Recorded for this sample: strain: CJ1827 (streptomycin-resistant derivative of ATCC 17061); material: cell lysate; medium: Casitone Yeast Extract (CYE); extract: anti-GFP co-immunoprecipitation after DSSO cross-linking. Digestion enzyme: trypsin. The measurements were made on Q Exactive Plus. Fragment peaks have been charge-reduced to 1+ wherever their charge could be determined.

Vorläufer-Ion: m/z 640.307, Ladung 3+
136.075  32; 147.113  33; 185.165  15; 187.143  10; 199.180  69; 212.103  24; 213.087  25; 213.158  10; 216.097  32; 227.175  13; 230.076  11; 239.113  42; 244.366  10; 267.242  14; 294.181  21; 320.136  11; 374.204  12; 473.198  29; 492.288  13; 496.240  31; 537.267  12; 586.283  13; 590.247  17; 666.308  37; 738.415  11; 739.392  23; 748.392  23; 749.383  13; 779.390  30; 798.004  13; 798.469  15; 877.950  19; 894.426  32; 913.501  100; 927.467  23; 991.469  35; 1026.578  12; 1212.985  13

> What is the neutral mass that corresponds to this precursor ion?
1917.899 Da. Working: subtract the proton mass 1.00728 from the m/z, then multiply by 3.

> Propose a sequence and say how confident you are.
TNQELLDNPDIEDQFK [confident]

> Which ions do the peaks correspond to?
y5 (666.31) | y8 (991.47) | y1 (147.11) | b2 (216.10) | y7 (894.43) | y8++ (496.24) | y6 (779.39) | b4 (473.20) | y2 (294.18) | b5 (586.28) | y4 (537.27)

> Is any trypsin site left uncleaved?
There are none.

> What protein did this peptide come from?
D-alanyl-D-alanine carboxypeptidase (SAMN05444388_110100, A0A1M5SQX5), residues 59 to 74.